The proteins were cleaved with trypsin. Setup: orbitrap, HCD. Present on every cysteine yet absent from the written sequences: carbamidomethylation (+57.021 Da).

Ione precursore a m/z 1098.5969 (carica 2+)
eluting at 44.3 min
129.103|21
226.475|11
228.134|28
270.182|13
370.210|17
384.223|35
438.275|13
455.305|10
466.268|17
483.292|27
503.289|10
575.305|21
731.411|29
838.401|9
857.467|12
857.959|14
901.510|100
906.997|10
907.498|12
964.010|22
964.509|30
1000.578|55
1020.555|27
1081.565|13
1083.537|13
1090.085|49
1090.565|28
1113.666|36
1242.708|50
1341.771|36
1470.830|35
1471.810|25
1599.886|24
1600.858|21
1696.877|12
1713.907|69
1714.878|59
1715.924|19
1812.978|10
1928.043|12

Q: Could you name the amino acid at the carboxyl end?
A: K, that is, lysine.

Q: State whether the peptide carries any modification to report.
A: No, none to report.

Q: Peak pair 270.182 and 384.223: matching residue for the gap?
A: The residue mass of asparagine (N) is 114.043, which matches the gap of 114.041.

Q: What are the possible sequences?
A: GVINVNEEVEIVGIRPETTK, almost certain

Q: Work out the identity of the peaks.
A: 901.510: y8, 1713.907: y15, 1000.578: y9, 1242.708: y11, 1090.085: parent-NH3++, 1341.771: y12, 1113.666: y10, 384.223: b4, 1470.830: y13, 964.509: y17++ iso1, 731.411: y6, 228.134: internal IN, 483.292: b5, 1020.555: y18++, 1599.886: y14, 964.010: y17++, 575.305: y5, 129.103: a2, 466.268: b5-NH3, 270.182: b3, 1083.537: b10, 1696.877: y15-NH3, 907.498: y16++ iso1, 857.467: y15++, 1812.978: y16, 906.997: y16++, 838.401: b8-NH3

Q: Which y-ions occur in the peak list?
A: y5, y6, y8, y9, y10, y11, y12, y13, y14, y15, y16, y17 and y18.

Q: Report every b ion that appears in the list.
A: b3, b4, b5 and b10.